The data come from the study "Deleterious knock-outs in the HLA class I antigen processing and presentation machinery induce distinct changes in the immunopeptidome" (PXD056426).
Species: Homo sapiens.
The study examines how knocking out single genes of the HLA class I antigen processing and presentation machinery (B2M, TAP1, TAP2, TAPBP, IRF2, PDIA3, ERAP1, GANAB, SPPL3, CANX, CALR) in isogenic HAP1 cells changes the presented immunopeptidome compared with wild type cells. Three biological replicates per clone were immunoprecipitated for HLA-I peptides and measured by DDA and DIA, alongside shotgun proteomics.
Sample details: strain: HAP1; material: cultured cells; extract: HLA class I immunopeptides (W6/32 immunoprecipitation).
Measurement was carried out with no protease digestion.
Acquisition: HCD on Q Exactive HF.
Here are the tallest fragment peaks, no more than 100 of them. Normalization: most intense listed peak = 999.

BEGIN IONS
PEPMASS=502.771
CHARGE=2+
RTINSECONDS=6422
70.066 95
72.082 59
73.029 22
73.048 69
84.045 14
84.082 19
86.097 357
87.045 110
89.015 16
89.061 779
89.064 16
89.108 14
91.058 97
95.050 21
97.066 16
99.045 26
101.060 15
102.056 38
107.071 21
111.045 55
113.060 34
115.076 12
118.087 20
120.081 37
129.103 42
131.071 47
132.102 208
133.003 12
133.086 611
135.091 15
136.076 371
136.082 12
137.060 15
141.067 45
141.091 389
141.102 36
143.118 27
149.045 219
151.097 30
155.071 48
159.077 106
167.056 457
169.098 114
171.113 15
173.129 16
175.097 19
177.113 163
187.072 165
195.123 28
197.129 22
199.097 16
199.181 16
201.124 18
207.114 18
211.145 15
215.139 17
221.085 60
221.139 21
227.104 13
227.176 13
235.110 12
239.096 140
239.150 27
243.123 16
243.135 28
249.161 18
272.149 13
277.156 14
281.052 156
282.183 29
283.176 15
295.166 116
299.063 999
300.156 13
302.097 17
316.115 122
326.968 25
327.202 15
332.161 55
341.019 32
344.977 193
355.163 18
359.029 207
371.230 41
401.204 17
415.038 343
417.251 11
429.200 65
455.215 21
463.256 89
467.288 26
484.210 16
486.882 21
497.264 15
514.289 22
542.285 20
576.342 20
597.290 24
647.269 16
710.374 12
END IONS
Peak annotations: 132.102 (y1), 295.166 (y2), 463.256 (y4), 576.342 (y5), 187.072 (b2), 316.115 (b3), 429.200 (b4), 542.285 (b5), 710.374 (b7), 277.156 (y2-H2O), 159.077 (a2), 401.204 (a4), 514.289 (a5), 282.183 (int(LPA)), 332.161 (int(PAY)), 70.066 (imm(P)), 84.045 (imm(E-H2O)), 86.097 (imm(L/I)), 102.056 (imm(E)), 136.076 (imm(Y))
Best hit: GEEILPAYL
Confidence: secure
Elemental formula: C47H73N9O15
Calculated mass: 1003.5226 Da
Intensity explained: 23%
Bond coverage: 6 of 8
From protein: Ral GTPase-activating protein subunit beta (RALGAPB, Q86X10)
Residues: 530-538
Protein's organism: Homo sapiens